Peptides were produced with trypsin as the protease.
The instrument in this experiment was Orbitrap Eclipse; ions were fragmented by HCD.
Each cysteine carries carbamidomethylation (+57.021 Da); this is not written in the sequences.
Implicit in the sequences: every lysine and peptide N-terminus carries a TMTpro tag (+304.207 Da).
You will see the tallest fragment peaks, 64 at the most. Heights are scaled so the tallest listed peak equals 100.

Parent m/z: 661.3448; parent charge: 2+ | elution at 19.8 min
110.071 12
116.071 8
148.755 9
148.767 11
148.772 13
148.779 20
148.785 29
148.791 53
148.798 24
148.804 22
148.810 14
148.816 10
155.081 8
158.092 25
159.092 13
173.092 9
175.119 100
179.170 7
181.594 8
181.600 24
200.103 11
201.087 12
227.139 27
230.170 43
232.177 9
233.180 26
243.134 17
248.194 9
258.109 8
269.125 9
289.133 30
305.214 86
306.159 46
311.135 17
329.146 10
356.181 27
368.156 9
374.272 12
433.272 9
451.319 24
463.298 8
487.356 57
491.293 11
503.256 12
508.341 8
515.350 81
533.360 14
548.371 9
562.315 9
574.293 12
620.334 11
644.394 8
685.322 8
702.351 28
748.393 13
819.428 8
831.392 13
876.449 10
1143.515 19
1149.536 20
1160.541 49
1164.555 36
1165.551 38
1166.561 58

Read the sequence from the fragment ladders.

Precursor: m/z 661.3448; charge: 2+; neutral mass: 1320.675 Da.

y series, C-terminal residue first, counted from water plus a proton (19.018):
y1 175.119: +156.101 = R
y(n) 503.256: +328.137 = residues left unassigned
y(n) 574.293: +71.037 = A
y(n) 702.351: +128.058 = Q
y(n) 831.392: +129.041 = E
End of the y ladder to MH+: 490.29 = W with the terminal +304.21

The b-ion series, read from the N-terminus, with a start of 1.007 (one proton):
b1 491.293: +490.286 = W with the terminal +304.21
b2 620.334: +129.041 = E
b3 748.393: +128.059 = Q
b4 819.428: +71.035 = A
b5 876.449: +57.021 = G

b 876.449 plus y 175.119 differs from the neutral mass plus two protons by 271.12 = a gap (could be D + R, in either order)

Together the steps give WEQAG<271.12>R, with each open stretch written as its mass.

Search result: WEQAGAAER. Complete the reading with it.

Gap 271.12 -> AAE (271.117)
Calculated mass 1320.675 Da; observed 1320.675 Da.

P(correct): 0.99
Matched peaks: 175.119 y1 +R, 503.256 y5, 574.293 y6 +A, 702.351 y7 +Q, 831.392 y8 +E, 491.293 b1 +W, 620.334 b2 +E, 748.393 b3 +Q, 819.428 b4 +A, 876.449 b5 +G, 158.092 y1-NH3, 685.322 y7-NH3, 463.298 a1, 159.092 immonium W, 305.214 intact tag